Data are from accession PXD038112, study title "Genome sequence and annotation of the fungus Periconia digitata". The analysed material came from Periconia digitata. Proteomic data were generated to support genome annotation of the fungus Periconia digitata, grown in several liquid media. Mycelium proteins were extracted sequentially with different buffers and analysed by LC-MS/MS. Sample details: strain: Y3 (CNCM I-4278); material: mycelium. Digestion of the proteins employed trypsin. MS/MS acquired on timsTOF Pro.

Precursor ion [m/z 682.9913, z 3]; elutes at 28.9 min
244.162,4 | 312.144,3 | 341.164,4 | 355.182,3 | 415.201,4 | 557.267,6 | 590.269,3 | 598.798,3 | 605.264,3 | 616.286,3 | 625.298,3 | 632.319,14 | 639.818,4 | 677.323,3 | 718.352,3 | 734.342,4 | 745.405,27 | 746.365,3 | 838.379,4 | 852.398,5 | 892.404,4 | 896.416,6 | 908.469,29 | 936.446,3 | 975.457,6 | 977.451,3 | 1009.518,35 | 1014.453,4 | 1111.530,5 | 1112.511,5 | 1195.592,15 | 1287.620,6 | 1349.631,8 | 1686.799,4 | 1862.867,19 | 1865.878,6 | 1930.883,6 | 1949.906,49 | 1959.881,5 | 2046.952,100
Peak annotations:
y2 244.162
b6 557.267
y10-NH3++ 616.286
p-NH3+++ 677.323
y15++ 896.416
b9 936.446
y17++ 975.457
y9 1111.530
y14-H2O 1686.799
y16 1862.867
y17 1949.906
p 2046.952
Candidate: PSASDVLEHPYFTTEEPK, tentative, 50%